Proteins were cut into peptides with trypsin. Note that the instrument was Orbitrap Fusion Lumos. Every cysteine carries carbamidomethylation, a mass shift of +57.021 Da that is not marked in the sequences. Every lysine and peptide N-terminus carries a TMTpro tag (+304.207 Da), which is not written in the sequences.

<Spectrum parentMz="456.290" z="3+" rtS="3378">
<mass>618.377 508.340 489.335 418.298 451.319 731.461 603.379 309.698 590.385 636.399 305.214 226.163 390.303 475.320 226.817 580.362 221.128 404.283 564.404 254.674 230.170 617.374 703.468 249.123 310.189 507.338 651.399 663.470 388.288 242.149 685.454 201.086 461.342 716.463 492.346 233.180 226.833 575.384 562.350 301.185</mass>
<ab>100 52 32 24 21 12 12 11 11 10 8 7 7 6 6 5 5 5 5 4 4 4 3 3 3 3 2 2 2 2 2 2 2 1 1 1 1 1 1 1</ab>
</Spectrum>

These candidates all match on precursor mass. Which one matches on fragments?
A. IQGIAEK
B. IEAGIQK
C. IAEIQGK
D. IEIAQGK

C, i.e. IAEIQGK. Matches among the b and y ions: 7 for A, 4 for B, 9 for C and 7 for D.

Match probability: 0.95
Peak annotations: [(201.086, "int AE"), (226.163, "y1²⁺"), (242.149, "int IQ"), (254.674, "y2²⁺"), (305.214, "tag ion"), (310.189, "y3-NH3²⁺"), (390.303, "a1"), (418.298, "b1"), (451.319, "y1"), (461.342, "a2"), (489.335, "b2"), (508.340, "y2"), (590.385, "a3"), (618.377, "b3"), (636.399, "y3"), (703.468, "a4"), (731.461, "b4")]